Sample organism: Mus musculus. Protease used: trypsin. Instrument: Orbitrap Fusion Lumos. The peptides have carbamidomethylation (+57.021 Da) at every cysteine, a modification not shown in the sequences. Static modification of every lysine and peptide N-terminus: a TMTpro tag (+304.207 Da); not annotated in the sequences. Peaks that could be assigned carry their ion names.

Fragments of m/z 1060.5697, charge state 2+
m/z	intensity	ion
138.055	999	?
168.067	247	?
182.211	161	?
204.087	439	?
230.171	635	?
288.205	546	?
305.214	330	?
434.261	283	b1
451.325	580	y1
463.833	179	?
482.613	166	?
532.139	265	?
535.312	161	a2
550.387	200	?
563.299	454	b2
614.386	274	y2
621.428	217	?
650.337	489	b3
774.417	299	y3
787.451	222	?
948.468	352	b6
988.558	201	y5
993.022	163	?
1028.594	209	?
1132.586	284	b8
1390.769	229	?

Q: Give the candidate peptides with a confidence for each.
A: EESPSNLATLCYK (confidence 99%)

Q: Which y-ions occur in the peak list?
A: y1, y2, y3 and y5.